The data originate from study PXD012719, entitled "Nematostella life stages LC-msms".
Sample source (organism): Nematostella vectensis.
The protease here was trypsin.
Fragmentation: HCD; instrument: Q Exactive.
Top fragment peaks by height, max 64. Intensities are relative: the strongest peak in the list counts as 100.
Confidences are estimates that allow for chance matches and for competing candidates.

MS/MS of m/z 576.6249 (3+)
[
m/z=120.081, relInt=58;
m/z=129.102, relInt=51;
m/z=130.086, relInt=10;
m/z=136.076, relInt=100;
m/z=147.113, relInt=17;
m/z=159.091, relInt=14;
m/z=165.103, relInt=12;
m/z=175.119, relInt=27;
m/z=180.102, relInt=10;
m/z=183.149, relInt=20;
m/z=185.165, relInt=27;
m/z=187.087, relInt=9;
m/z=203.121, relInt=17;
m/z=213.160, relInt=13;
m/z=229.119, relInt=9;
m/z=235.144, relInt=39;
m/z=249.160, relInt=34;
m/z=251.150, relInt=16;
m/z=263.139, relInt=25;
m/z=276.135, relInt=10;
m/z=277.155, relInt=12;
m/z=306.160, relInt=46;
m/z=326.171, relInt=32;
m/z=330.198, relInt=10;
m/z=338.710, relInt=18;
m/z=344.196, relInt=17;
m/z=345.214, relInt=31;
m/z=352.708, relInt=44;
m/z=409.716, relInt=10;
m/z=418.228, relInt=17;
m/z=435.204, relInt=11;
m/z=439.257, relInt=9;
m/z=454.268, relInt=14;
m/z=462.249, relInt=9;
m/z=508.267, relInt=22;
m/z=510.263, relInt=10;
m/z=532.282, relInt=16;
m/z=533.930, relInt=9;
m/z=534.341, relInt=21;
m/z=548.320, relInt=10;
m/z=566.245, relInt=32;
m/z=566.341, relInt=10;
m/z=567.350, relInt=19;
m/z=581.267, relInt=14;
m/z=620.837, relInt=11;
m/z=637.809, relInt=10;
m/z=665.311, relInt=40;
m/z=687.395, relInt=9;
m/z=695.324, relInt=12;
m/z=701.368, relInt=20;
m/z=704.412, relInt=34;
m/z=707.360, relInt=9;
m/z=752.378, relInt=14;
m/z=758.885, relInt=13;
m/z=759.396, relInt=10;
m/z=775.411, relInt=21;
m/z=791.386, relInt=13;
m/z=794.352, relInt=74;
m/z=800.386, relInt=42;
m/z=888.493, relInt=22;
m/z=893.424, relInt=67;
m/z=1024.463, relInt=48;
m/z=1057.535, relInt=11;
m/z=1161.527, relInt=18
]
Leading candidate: KPIDLHMVEVMEMR - 99%
Theoretical neutral mass: 1726.8569 Da; Intensity explained: 49%; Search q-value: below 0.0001; Protein match: Uncharacterized protein (NEMVEDRAFT_v1g160314, A7RLY5); Protein's organism: Nematostella vectensis; Neutral mass: 1726.853 Da
Ions assigned: 175.119: y1, 229.119: internal ID, 251.150: internal LH, 306.160: y2, 326.171: internal PID, 344.196: b6-NH3(2+), 352.708: b6(2+), 409.716: b7-NH3(2+), 418.228: b7(2+), 435.204: y3, 439.257: internal PIDL, 454.268: b4, 532.282: b9(2+), 533.930: y13(3+), 566.245: y4, 567.350: b5, 581.267: y9(2+), 637.809: y10(2+), 665.311: y5, 687.395: b6-NH3, 695.324: y11(2+), 704.412: b6, 707.360: internal PIDLHM, 791.386: y13-H2O(2+), 794.352: y6, 800.386: y13(2+), 893.424: y7, 1024.463: y8, 1161.527: y9